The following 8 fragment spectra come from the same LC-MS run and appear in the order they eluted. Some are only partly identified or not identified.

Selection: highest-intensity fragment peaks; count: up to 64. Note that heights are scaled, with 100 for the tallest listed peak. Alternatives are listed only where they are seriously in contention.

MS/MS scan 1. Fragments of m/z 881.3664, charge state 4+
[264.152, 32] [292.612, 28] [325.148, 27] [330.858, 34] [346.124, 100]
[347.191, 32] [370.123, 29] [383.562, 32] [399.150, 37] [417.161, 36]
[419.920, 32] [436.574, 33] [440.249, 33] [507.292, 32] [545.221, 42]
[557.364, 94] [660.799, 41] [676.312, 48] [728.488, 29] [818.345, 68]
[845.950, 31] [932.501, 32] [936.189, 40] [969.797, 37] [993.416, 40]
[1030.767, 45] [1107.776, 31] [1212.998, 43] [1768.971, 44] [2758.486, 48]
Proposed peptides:
* TDEAQPDVKEEEEEEEGEEEEEEKAEEAEK (confidence 60%)
Marked peaks:
[264.152, 32][?] [292.612, 28][?] [325.148, 27][?] [330.858, 34][?] [346.124, 100][b3]
[347.191, 32][y3] [370.123, 29][?] [383.562, 32][?] [399.150, 37][b4-H2O] [417.161, 36][b4]
[419.920, 32][?] [436.574, 33][?] [440.249, 33][internal-PDVK] [507.292, 32][?] [545.221, 42][b5]
[557.364, 94][?] [660.799, 41][y11++] [676.312, 48][y6] [728.488, 29][?] [818.345, 68][y14++]
[845.950, 31][?] [932.501, 32][?] [936.189, 40][?] [969.797, 37][?] [993.416, 40][y25+++]
[1030.767, 45][?] [1107.776, 31][?] [1212.998, 43][?] [1768.971, 44][?] [2758.486, 48][?]

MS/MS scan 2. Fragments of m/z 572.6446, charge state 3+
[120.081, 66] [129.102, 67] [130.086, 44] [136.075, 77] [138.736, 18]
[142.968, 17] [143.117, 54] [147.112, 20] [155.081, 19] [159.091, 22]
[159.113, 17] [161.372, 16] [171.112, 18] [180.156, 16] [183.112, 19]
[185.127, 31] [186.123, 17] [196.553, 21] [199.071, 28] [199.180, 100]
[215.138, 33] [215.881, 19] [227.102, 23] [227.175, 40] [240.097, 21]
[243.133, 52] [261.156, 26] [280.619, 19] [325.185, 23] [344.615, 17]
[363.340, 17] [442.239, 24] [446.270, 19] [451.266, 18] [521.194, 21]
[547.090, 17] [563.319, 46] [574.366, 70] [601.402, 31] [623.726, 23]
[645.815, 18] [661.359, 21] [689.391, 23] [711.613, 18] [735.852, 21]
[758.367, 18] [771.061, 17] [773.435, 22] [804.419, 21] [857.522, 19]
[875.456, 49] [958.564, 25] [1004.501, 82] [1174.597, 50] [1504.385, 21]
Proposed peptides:
* ILESVGIEADDTRLGK (confidence 99%)
Precursor error: +1.1 ppm; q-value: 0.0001; From protein: Large ribosomal subunit protein P2 (LOC115579752, A0A671TSZ7); Species: Sparus aurata; Stretches of unproven order: E3-V5, G6-I7, T12-R13, L14-G15
Marked peaks:
[120.081, 66][?] [129.102, 67][y1-H2O] [130.086, 44][y1-NH3] [136.075, 77][?] [138.736, 18][?]
[142.968, 17][?] [143.117, 54][?] [147.112, 20][y1] [155.081, 19][?] [159.091, 22][?]
[159.113, 17][y3++] [161.372, 16][?] [171.112, 18][?] [180.156, 16][?] [183.112, 19][?]
[185.127, 31][?] [186.123, 17][y2-H2O] [196.553, 21][?] [199.071, 28][?] [199.180, 100][a2]
[215.138, 33][?] [215.881, 19][?] [227.102, 23][?] [227.175, 40][b2] [240.097, 21][?]
[243.133, 52][?] [261.156, 26][?] [280.619, 19][?] [325.185, 23][?] [344.615, 17][?]
[363.340, 17][?] [442.239, 24][?] [446.270, 19][?] [451.266, 18][?] [521.194, 21][?]
[547.090, 17][?] [563.319, 46][?] [574.366, 70][y5] [601.402, 31][?] [623.726, 23][?]
[645.815, 18][?] [661.359, 21][?] [689.391, 23][y6] [711.613, 18][?] [735.852, 21][?]
[758.367, 18][?] [771.061, 17][?] [773.435, 22][?] [804.419, 21][y7] [857.522, 19][?]
[875.456, 49][y8] [958.564, 25][?] [1004.501, 82][y9] [1174.597, 50][y11] [1504.385, 21][?]

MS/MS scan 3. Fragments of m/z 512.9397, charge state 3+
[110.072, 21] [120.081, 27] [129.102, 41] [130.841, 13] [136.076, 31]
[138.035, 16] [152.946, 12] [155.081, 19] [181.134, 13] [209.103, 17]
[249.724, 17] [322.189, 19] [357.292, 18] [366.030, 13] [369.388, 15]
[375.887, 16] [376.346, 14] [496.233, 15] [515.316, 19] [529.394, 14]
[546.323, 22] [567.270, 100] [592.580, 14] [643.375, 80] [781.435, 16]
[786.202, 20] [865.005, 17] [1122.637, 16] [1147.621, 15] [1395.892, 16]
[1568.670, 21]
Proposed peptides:
* AHLMNPMVPGLTGAK (confidence 90%)
Precursor error: +1.3 ppm; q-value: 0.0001; From protein: Tyrosine--tRNA ligase (YARS1, A0A671U9R7); Species: Sparus aurata; Stretches of unproven order: A1-H2, M4-N5, P6-V8, G10-K15
Marked peaks:
[110.072, 21][Imm-H] [120.081, 27][?] [129.102, 41][y1-H2O] [130.841, 13][?] [136.076, 31][?]
[138.035, 16][?] [152.946, 12][?] [155.081, 19][?] [181.134, 13][?] [209.103, 17][b2]
[249.724, 17][?] [322.189, 19][b3] [357.292, 18][?] [366.030, 13][?] [369.388, 15][?]
[375.887, 16][?] [376.346, 14][?] [496.233, 15][internal-HLMN] [515.316, 19][?] [529.394, 14][?]
[546.323, 22][y6] [567.270, 100][b5] [592.580, 14][?] [643.375, 80][y7] [781.435, 16][?]
[786.202, 20][?] [865.005, 17][?] [1122.637, 16][?] [1147.621, 15][?] [1395.892, 16][?]
[1568.670, 21][?]

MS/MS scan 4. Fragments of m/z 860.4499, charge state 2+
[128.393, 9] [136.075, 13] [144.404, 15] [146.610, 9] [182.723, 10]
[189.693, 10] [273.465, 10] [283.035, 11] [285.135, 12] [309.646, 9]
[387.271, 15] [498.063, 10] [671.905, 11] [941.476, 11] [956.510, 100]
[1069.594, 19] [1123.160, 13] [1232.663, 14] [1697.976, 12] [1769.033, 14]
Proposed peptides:
* IAESSYLPTQQDVLR (confidence 90%)
Precursor error: +0.8 ppm; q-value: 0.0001; From protein: Guanine nucleotide-binding protein subunit alpha (LOC115591176, A0A671VHW3); Species: Sparus aurata; Stretches of unproven order: I1-S5, P8-D12, V13-R15
Marked peaks:
[128.393, 9][?] [136.075, 13][Imm-Y] [144.404, 15][?] [146.610, 9][?] [182.723, 10][?]
[189.693, 10][?] [273.465, 10][?] [283.035, 11][?] [285.135, 12][?] [309.646, 9][?]
[387.271, 15][y3] [498.063, 10][?] [671.905, 11][?] [941.476, 11][?] [956.510, 100][y8]
[1069.594, 19][y9] [1123.160, 13][?] [1232.663, 14][y10] [1697.976, 12][?] [1769.033, 14][?]

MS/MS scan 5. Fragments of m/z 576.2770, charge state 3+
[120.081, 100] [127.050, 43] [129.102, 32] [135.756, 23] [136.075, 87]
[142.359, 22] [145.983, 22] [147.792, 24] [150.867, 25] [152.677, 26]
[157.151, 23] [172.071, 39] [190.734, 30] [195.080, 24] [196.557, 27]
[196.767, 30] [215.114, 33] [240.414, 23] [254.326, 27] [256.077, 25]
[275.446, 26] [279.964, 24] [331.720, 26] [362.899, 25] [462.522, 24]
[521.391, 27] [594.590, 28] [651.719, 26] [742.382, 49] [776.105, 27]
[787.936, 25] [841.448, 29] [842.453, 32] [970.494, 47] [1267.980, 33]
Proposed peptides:
* GGGAFGYFEVTHDITR (confidence 90%)
Precursor error: -1.1 ppm; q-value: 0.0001; From protein: Catalase (CAT, A0A671V6X8); Species: Sparus aurata; Stretches of unproven order: A4-F8, T11-R16
Marked peaks:
[120.081, 100][Imm-F] [127.050, 43][?] [129.102, 32][?] [135.756, 23][?] [136.075, 87][Imm-Y]
[142.359, 22][?] [145.983, 22][?] [147.792, 24][?] [150.867, 25][?] [152.677, 26][?]
[157.151, 23][?] [172.071, 39][b3] [190.734, 30][?] [195.080, 24][?] [196.557, 27][?]
[196.767, 30][?] [215.114, 33][?] [240.414, 23][?] [254.326, 27][?] [256.077, 25][?]
[275.446, 26][?] [279.964, 24][?] [331.720, 26][?] [362.899, 25][?] [462.522, 24][?]
[521.391, 27][?] [594.590, 28][?] [651.719, 26][?] [742.382, 49][y6] [776.105, 27][?]
[787.936, 25][?] [841.448, 29][y7] [842.453, 32][?] [970.494, 47][y8] [1267.980, 33][?]

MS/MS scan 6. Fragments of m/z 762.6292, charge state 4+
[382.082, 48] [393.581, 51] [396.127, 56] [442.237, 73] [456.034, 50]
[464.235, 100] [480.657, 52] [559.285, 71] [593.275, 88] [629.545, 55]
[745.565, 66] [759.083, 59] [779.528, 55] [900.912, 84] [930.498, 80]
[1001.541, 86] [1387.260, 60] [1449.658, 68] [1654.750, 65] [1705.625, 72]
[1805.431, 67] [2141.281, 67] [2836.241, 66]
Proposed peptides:
* KIGYNPASVAFVPISGWHGDNMLETSEK (confidence 60%)
Marked peaks:
[382.082, 48][?] [393.581, 51][?] [396.127, 56][?] [442.237, 73][?] [456.034, 50][?]
[464.235, 100][y4] [480.657, 52][?] [559.285, 71][b5-NH3] [593.275, 88][y5] [629.545, 55][?]
[745.565, 66][?] [759.083, 59][?] [779.528, 55][?] [900.912, 84][y16++] [930.498, 80][b9]
[1001.541, 86][b10] [1387.260, 60][?] [1449.658, 68][?] [1654.750, 65][?] [1705.625, 72][?]
[1805.431, 67][?] [2141.281, 67][?] [2836.241, 66][?]

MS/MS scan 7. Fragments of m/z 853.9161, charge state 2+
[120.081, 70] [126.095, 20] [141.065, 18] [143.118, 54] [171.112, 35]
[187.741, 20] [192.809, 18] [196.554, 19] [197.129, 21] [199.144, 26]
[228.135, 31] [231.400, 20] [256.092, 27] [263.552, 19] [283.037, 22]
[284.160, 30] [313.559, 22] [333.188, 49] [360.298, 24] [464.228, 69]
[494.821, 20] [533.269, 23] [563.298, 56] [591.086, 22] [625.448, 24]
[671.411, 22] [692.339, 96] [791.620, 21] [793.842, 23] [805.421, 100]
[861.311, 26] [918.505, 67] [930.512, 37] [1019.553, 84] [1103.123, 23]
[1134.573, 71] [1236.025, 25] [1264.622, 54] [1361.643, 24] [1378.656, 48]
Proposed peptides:
* GLGTDEDTLIEVMASR (confidence 99%)
Precursor error: -0.9 ppm; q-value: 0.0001; Stretches of unproven order: G1-L2, D5-E6, A14-R16
Marked peaks:
[120.081, 70][?] [126.095, 20][?] [141.065, 18][?] [143.118, 54][a2] [171.112, 35][b2]
[187.741, 20][?] [192.809, 18][?] [196.554, 19][?] [197.129, 21][?] [199.144, 26][?]
[228.135, 31][b3] [231.400, 20][?] [256.092, 27][?] [263.552, 19][?] [283.037, 22][?]
[284.160, 30][?] [313.559, 22][?] [333.188, 49][y3] [360.298, 24][?] [464.228, 69][y4]
[494.821, 20][?] [533.269, 23][?] [563.298, 56][y5] [591.086, 22][?] [625.448, 24][?]
[671.411, 22][?] [692.339, 96][y6] [791.620, 21][?] [793.842, 23][?] [805.421, 100][y7]
[861.311, 26][?] [918.505, 67][y8] [930.512, 37][?] [1019.553, 84][y9] [1103.123, 23][?]
[1134.573, 71][y10] [1236.025, 25][?] [1264.622, 54][?] [1361.643, 24][?] [1378.656, 48][y12]

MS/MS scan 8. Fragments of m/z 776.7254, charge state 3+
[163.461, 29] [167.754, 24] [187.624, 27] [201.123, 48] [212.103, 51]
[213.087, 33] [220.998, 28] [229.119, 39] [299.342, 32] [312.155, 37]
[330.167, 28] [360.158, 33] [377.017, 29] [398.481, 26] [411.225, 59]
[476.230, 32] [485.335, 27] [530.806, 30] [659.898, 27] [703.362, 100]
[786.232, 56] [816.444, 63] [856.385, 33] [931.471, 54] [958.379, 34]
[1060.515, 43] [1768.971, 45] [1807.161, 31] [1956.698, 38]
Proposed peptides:
* ETVVEVPNITWEDIGGLDDVK (confidence 90%)
Precursor error: +0.5 ppm; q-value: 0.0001; From protein: Transitional endoplasmic reticulum ATPase (VCP, A0A671VWG5); Species: Sparus aurata; Stretches of unproven order: E1-V3, V4-W11, G15-L17, D18-K21
Marked peaks:
[163.461, 29][?] [167.754, 24][?] [187.624, 27][?] [201.123, 48][?] [212.103, 51][?]
[213.087, 33][b2-H2O] [220.998, 28][?] [229.119, 39][?] [299.342, 32][?] [312.155, 37][b3-H2O]
[330.167, 28][b3] [360.158, 33][?] [377.017, 29][?] [398.481, 26][?] [411.225, 59][b4-H2O]
[476.230, 32][y4] [485.335, 27][?] [530.806, 30][?] [659.898, 27][?] [703.362, 100][y7]
[786.232, 56][?] [816.444, 63][y8] [856.385, 33][?] [931.471, 54][y9] [958.379, 34][?]
[1060.515, 43][y10] [1768.971, 45][?] [1807.161, 31][?] [1956.698, 38][?]

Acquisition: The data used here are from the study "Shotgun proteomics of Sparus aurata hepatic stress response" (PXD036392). Species: Sparus aurata. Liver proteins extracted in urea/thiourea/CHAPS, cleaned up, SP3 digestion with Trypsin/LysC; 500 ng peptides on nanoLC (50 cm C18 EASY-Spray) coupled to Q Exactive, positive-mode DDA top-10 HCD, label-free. The sample: material: liver; trial: overcrowding; time: 54 days. Protease: trypsin. Spectra from Q Exactive.